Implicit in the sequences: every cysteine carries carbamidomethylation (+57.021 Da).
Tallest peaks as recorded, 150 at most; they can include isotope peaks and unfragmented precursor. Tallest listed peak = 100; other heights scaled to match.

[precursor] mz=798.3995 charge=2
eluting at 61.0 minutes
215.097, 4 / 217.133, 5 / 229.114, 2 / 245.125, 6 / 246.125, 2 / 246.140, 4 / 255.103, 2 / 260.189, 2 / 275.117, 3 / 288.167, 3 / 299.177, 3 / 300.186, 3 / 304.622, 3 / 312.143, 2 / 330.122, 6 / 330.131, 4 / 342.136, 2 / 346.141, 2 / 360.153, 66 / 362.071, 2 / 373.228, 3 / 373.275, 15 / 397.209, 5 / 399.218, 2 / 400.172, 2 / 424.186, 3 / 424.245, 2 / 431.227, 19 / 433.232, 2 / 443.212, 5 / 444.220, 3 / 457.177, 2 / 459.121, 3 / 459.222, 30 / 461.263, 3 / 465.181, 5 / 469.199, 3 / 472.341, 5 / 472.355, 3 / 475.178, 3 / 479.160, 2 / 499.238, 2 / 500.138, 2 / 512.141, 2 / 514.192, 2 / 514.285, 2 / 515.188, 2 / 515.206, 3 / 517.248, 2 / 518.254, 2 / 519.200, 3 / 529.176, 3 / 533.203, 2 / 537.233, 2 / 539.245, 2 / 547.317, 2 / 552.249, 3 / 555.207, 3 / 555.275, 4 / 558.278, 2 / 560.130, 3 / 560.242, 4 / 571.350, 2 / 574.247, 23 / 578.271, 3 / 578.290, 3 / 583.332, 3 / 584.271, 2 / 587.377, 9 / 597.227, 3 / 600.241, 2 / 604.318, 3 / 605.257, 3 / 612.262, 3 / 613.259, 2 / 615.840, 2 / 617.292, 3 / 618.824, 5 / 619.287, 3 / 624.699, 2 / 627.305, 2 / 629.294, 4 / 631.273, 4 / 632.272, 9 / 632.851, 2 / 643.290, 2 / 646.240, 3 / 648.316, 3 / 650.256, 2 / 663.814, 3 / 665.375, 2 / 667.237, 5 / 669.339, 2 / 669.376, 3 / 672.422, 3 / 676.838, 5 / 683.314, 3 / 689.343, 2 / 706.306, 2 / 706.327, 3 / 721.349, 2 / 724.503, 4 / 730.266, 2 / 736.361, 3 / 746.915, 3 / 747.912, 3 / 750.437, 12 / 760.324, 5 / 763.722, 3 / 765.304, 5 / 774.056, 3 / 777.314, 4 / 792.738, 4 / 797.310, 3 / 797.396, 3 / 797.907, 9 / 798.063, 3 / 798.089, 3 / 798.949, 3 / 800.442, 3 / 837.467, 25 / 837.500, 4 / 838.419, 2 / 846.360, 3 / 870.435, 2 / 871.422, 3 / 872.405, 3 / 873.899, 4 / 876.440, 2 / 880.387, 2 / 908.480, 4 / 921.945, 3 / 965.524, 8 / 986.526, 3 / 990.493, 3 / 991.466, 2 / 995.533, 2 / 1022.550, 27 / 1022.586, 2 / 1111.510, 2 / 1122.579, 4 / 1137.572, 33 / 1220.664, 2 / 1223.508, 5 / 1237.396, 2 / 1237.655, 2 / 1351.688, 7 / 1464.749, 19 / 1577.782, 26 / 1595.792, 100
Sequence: MLDVDGQSYDVLIK
Conf.: confident
PTMs: none; Calculated monoisotopic mass: 1594.7913 Da; Share of listed intensity explained: 52%; Bond coverage: 11 of 13; Observed mass: 1594.784 Da
Fragment annotation:
ion	m/z
a2+	217.133
b3+	360.153
y3+	373.275
a4+	431.227
internal-LDVD	443.212
internal-LDVD iso1	444.220
b4+	459.222
y4+	472.355
b5+	574.247
y5+	587.377
y11++	618.824
b6+	631.273
y6+	750.437
y7+	837.467
b8+	846.360
y8+	965.524
y9+	1022.550
y10+	1137.572
b11+	1223.508
y12+	1351.688
y13+	1464.749
precursor+	1595.792

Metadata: Proteins were proteolysed with trypsin.